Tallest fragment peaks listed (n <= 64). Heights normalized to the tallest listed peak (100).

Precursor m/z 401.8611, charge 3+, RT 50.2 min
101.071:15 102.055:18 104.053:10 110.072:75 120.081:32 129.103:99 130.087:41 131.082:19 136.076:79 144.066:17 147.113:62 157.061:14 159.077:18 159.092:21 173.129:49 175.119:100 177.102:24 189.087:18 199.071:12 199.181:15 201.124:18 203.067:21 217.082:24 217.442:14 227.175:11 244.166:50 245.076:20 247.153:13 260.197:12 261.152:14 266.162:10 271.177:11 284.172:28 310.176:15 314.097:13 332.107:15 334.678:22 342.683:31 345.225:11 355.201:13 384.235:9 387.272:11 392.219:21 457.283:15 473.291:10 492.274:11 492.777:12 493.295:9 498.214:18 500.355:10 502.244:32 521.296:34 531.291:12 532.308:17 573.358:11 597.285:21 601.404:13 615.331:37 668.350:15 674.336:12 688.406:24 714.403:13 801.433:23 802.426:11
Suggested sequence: ASDESVLSMHK, probability 99%
Calculated mass: 1202.5601 Da
Precursor mass error: +1.1 ppm
Source protein: Bifunctional epoxide hydrolase 2 (EPHX2, P34913)
Protein's organism: Homo sapiens
Fragment ions: 102.06: Imm-E, 104.05: Imm-M, 110.07: Imm-H, 129.10: y1-H2O, 130.09: y1-NH3, 131.08: a2, 147.11: y1, 159.08: b2, 266.16: y2-H2O, 284.17: y2, 314.10: int. SDE-H2O, 332.11: int. SDE, 392.22: y7-H2O++, 502.24: y4, 615.33: y5, 714.40: y6, 801.43: y7

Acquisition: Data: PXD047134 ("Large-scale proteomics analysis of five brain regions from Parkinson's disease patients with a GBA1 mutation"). Material from Homo sapiens was analysed. Recorded for this sample: material: brain tissue; clinical group: idiopathic Parkinson's disease. Proteolytic enzyme: trypsin. Peptides were fragmented with HCD and the spectra were recorded on Q Exactive HF.